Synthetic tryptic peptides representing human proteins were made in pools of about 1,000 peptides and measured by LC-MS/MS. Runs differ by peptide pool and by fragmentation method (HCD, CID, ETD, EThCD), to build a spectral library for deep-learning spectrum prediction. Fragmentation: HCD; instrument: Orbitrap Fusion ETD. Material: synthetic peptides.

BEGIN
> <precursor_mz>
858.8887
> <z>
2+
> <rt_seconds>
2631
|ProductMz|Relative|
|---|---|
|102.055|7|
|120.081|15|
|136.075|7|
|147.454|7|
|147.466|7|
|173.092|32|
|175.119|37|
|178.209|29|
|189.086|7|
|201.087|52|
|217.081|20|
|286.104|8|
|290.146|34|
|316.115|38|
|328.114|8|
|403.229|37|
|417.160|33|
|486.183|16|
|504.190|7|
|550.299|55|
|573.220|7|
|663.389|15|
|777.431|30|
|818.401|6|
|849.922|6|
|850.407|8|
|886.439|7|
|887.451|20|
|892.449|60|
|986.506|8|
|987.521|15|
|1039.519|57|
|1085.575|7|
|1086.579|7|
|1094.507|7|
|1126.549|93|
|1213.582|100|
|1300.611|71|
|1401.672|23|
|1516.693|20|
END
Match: AEDTSSSFDNLFIDR (99%)
Modified residues: none
Theoretical neutral mass: 1715.7639 Da
Mass error: -0.6 ppm
Share of listed intensity explained: 85%
Bonds covered: 13 of 14
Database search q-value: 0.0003
Termini: one end was not made by the enzyme
Peak labels:
102.06,imm. E
120.08,imm. F
173.09,a2
175.12,y1
189.09,internal TS
201.09,b2
217.08,internal DT
290.15,y2
316.12,b3
403.23,y3
417.16,b4
486.18,b5-H2O
504.19,b5
550.30,y4
573.22,b6-H2O
663.39,y5
777.43,y6
892.45,y7
1039.52,y8
1126.55,y9
1213.58,y10
1300.61,y11
1401.67,y12
1516.69,y13